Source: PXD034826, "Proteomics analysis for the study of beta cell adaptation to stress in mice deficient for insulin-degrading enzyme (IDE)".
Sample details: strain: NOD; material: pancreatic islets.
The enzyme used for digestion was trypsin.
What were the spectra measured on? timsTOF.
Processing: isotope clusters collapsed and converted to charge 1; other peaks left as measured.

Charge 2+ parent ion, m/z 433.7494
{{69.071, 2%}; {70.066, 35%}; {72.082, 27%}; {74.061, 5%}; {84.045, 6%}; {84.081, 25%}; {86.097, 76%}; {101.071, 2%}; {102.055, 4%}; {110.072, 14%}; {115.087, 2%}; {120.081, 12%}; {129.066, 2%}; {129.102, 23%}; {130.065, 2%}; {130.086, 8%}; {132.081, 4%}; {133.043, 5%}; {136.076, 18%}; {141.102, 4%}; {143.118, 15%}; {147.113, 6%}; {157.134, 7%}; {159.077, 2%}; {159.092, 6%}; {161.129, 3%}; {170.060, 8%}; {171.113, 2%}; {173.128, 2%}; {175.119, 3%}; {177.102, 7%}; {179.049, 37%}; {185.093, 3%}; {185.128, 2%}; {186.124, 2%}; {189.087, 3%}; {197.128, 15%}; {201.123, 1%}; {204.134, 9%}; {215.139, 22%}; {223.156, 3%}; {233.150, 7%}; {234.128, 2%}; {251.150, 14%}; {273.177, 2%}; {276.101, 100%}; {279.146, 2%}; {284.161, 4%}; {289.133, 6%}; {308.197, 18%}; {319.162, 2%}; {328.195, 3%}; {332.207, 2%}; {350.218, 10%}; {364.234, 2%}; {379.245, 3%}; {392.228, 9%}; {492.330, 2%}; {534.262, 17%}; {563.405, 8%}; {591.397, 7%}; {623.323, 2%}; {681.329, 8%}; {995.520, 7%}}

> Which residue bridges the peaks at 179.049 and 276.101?
Subtraction gives 97.052, which matches the residue mass of proline (P) (97.053).

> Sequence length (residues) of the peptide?
It has 7 residues.

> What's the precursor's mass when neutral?
Neutral mass = 2 × (m/z − 1.00728) = 865.484 Da.

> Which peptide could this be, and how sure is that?
KIHLVPC(cam) [very likely, 85%]

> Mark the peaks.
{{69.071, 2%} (?); {70.066, 35%} (imm(P)); {72.082, 27%} (imm(V)); {74.061, 5%} (?); {84.045, 6%} (?); {84.081, 25%} (imm(K-NH3)); {86.097, 76%} (imm(L/I)); {101.071, 2%} (?); {102.055, 4%} (?); {110.072, 14%} (imm(H)); {115.087, 2%} (?); {120.081, 12%} (?); {129.066, 2%} (?); {129.102, 23%} (?); {130.065, 2%} (?); {130.086, 8%} (?); {132.081, 4%} (?); {133.043, 5%} (imm(C(cam))); {136.076, 18%} (?); {141.102, 4%} (?); {143.118, 15%} (?); {147.113, 6%} (?); {157.134, 7%} (?); {159.077, 2%} (?); {159.092, 6%} (?); {161.129, 3%} (?); {170.060, 8%} (?); {171.113, 2%} (?); {173.128, 2%} (?); {175.119, 3%} (?); {177.102, 7%} (?); {179.049, 37%} (y1); {185.093, 3%} (?); {185.128, 2%} (?); {186.124, 2%} (?); {189.087, 3%} (?); {197.128, 15%} (int VP); {201.123, 1%} (?); {204.134, 9%} (?); {215.139, 22%} (?); {223.156, 3%} (int IH-CO); {233.150, 7%} (?); {234.128, 2%} (?); {251.150, 14%} (int IH); {273.177, 2%} (?); {276.101, 100%} (y2); {279.146, 2%} (?); {284.161, 4%} (?); {289.133, 6%} (?); {308.197, 18%} (?); {319.162, 2%} (?); {328.195, 3%} (?); {332.207, 2%} (?); {350.218, 10%} (int HLV); {364.234, 2%} (int IHL); {379.245, 3%} (b3); {392.228, 9%} (?); {492.330, 2%} (b4); {534.262, 17%} (?); {563.405, 8%} (a5); {591.397, 7%} (b5); {623.323, 2%} (?); {681.329, 8%} (?); {995.520, 7%} (?)}